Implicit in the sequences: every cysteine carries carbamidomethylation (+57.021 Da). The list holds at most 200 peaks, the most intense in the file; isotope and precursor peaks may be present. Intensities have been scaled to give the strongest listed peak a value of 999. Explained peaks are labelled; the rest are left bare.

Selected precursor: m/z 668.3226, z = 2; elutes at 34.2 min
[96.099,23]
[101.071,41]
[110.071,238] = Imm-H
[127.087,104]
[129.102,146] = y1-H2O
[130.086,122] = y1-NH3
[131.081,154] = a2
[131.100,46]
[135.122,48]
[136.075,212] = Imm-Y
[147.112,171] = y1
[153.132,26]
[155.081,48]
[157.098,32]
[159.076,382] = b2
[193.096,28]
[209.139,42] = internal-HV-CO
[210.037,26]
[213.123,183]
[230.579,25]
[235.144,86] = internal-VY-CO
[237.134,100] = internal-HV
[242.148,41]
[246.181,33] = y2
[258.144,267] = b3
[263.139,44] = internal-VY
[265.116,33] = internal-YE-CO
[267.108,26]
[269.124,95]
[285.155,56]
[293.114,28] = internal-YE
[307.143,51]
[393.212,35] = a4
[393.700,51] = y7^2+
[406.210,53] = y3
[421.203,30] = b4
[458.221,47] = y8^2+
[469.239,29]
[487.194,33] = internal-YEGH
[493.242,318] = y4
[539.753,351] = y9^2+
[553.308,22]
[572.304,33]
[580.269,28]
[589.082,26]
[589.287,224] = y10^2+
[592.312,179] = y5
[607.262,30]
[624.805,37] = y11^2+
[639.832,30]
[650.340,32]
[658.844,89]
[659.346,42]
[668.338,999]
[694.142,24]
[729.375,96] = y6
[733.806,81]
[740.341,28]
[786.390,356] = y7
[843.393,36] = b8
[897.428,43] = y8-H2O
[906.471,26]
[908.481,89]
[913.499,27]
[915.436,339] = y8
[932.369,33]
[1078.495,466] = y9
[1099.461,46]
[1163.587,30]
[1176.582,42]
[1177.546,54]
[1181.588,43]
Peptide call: SAVYEGHVSCVK
P(correct): 99%
Modifications: only the fixed ones | Formula: C57H90N16O19S | Explained intensity: 63% | Backbone bonds with an ion: 11 of 11 | Source protein: Myotrophin (MTPN, P58546) | Neutral mass: 1334.631 Da | Order not fixed by the main ion series: none

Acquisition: The sample was sourced from Homo sapiens. Conditions of this sample: strain: HCA2-hTert; material: primary fibroblasts; genotype: ATG7 knockout; treatment: heavy SILAC labeling (13C6 Arg, 13C6 Lys); time: 6 days of labeling; medium: SILAC MEM with 15% dialyzed FBS; setting: confluent quiescent culture. How were the ions fragmented? By HCD.